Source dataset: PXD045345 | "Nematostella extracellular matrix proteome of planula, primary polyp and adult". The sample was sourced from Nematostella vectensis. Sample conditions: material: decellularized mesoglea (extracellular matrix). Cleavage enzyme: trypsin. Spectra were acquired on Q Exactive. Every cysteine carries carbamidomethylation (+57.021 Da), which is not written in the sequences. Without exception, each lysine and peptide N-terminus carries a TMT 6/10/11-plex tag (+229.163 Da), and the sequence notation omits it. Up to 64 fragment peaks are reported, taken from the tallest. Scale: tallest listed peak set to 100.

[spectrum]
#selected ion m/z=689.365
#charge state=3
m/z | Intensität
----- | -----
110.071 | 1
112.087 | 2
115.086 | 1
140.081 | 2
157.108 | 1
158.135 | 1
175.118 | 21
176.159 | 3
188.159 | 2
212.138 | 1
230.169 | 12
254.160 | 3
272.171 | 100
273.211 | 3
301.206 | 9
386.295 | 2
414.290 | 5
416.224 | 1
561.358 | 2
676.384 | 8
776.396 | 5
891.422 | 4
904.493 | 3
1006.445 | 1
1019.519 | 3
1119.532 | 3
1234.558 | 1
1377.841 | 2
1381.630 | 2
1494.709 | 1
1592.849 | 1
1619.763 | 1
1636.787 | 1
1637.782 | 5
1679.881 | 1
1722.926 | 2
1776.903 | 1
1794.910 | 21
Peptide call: AIFDLDDKSESDPR
Conf.: 99%
Mods: only the fixed ones
Share of listed intensity explained: 83%
Cleavages seen: 10 of 13
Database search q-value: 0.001
Precursor neutral mass: 2065.073 Da
Peak assignments:
ion	m/z
y2	272.17
y1	175.12
b12	1794.91
intact tag	230.17
b1	301.21
b4	676.38
b2	414.29
b6	904.49
y2-H2O	254.16
b7	1019.52
a1	273.21
imm(R-NH3)	112.09
a2	386.30
b3	561.36
b10	1592.85
b11	1679.88
b12-H2O	1776.90
y1-H2O	157.11